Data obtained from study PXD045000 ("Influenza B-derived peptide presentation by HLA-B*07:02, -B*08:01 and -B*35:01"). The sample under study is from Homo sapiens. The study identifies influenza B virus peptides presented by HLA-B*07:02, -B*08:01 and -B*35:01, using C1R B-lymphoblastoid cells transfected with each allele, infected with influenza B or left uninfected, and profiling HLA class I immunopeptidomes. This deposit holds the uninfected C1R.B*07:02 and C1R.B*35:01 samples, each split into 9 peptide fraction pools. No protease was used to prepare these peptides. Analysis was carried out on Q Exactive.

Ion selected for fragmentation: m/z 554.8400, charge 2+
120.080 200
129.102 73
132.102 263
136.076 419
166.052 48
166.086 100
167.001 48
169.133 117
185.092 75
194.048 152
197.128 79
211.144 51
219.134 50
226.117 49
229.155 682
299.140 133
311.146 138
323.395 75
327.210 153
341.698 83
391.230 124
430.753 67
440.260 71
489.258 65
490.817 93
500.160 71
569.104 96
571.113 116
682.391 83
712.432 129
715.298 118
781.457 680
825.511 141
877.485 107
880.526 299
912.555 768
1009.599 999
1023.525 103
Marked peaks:
y1	132.10
y2	229.16
y6	712.43
y7	825.51
y8	912.56
y9	1009.60
b2	197.13
b7	781.46
b7 2+	391.23
b8	880.53
y2-H2O	211.14
a2	169.13
int. PS	185.09
int. PSLLRD	682.39
Best hit: VPSLLRDVPL (prob. 0.99)
Calculated mass: 1107.6652 Da
Precursor mass error: +0.2 ppm
Cleavages seen: 7 of 9
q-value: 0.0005
From protein: Mid1-interacting protein 1 (MID1IP1, Q9NPA3)
Organism: Homo sapiens
Precursor neutral mass: 1107.665 Da